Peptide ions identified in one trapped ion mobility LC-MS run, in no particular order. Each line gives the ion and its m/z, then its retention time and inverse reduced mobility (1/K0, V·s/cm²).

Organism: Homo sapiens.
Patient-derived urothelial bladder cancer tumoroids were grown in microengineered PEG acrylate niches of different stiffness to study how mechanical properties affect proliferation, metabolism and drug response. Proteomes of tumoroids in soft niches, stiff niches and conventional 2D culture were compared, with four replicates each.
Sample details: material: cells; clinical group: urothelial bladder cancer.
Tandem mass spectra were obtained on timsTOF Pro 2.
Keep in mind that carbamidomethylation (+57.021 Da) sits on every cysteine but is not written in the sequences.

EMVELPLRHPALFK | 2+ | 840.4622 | 30.1 min | 1.056
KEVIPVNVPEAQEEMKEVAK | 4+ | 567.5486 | 27.9 min | 0.863
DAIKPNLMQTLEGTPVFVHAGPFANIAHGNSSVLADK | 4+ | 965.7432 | 39.1 min | 1.140
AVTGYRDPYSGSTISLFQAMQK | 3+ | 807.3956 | 34.2 min | 1.045
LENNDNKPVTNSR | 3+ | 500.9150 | 5.6 min | 0.759
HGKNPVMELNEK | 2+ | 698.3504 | 10.6 min | 0.931
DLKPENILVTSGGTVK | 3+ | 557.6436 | 26.5 min | 0.838
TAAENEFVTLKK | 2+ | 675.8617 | 17.0 min | 0.954
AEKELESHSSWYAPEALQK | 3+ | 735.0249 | 20.2 min | 0.880
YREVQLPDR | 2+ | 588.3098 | 14.1 min | 0.856
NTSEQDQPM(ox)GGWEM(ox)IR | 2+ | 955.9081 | 19.7 min | 1.069
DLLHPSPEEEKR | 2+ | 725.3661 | 13.1 min | 0.964
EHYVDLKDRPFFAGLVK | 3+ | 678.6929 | 30.7 min | 0.935
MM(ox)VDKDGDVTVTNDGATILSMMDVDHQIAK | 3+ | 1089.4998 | 35.9 min | 1.197
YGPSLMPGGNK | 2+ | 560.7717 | 19.1 min | 0.862
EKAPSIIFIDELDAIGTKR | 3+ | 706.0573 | 37.6 min | 0.951
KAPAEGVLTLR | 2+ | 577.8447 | 18.4 min | 0.881
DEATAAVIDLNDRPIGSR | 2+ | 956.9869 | 26.2 min | 1.198
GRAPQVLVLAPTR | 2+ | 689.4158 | 21.7 min | 0.966
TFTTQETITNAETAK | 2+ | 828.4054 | 18.1 min | 1.031
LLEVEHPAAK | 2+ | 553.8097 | 11.9 min | 0.871
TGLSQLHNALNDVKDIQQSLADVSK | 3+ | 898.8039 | 38.6 min | 1.105
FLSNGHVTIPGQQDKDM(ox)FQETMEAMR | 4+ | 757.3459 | 30.3 min | 0.963
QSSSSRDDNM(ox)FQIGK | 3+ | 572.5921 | 12.6 min | 0.775
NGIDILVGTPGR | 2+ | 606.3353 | 30.5 min | 0.891
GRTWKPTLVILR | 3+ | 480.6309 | 26.0 min | 0.798
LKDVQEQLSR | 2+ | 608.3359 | 10.9 min | 0.899
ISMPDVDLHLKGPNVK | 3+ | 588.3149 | 27.8 min | 0.829
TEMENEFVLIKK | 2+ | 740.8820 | 25.1 min | 0.998
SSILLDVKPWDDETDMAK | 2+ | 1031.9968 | 33.8 min | 1.168
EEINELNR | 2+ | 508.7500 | 12.2 min | 0.814
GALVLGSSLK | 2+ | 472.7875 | 23.0 min | 0.808
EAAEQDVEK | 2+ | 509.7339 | 6.1 min | 0.813
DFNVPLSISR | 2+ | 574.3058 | 32.5 min | 0.863
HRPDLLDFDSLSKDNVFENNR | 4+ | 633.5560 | 32.7 min | 0.908
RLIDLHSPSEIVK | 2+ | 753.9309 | 21.4 min | 1.013
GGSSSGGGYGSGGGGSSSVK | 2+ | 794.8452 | 6.4 min | 0.967
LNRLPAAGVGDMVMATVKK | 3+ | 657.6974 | 29.9 min | 0.966
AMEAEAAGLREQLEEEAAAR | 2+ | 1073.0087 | 29.4 min | 1.228
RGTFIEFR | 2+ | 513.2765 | 20.6 min | 0.848
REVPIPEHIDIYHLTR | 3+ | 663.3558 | 27.7 min | 0.924
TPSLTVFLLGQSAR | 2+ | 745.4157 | 39.7 min | 1.061
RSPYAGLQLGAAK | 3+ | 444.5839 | 18.3 min | 0.758
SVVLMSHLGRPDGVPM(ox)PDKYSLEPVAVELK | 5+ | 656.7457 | 32.6 min | 0.978
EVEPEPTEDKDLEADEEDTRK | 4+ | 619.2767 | 13.6 min | 0.857
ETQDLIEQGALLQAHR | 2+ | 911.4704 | 26.8 min | 1.148
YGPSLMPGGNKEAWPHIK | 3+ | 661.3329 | 24.9 min | 0.896
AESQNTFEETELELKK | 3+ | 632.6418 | 21.5 min | 0.854
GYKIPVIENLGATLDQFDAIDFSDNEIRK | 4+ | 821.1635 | 42.1 min | 1.036
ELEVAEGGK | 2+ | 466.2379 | 10.5 min | 0.781
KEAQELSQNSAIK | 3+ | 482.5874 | 8.9 min | 0.760
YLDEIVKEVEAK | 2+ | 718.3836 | 30.7 min | 1.025
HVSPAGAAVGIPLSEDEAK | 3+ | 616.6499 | 21.7 min | 0.956
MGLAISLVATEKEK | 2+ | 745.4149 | 29.2 min | 1.070
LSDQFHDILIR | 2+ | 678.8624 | 28.1 min | 0.958
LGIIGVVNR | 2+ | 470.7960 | 27.2 min | 0.800